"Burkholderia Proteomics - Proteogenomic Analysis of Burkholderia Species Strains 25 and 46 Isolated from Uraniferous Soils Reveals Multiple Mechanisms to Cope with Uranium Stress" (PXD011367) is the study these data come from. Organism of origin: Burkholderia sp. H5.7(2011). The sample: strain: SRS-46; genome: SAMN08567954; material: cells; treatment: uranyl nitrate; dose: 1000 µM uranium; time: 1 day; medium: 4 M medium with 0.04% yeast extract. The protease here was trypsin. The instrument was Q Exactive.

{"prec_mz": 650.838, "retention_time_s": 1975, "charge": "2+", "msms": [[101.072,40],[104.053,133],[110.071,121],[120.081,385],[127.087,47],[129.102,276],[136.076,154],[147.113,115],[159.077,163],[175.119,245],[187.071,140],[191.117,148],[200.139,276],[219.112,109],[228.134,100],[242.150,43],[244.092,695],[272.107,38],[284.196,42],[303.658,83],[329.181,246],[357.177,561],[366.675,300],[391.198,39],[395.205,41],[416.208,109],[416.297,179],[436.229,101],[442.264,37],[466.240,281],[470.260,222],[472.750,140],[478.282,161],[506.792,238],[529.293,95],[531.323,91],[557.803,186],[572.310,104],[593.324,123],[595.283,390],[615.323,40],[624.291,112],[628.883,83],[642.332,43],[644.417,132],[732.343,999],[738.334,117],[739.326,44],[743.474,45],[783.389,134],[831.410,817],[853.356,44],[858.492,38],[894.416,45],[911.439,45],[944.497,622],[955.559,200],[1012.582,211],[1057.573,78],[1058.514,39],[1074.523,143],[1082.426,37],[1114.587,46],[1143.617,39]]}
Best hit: DAGLLVHEAGYR 99%
PTMs: none; Calculated monoisotopic mass: 1299.6571 Da; Backbone bonds with an ion: 10 of 11; Precursor neutral mass: 1299.661 Da; Residues whose order the peaks leave open: G10-Y11
Assigned peaks: y1 (175.119); y3 (395.205); y4 (466.240); y5 (595.283); y6 (732.343); y6++ (366.675); y7 (831.410); y7++ (416.208); y8 (944.497); y8++ (472.750); y9 (1057.573); y9++ (529.293); y10++ (557.803); y11++ (593.324); b2 (187.071); b3 (244.092); b4 (357.177); b5 (470.260); a2 (159.077); a4 (329.181); a5 (442.264); int AGL (242.150); int GLL (284.196); imm. H (110.071); imm. Y (136.076)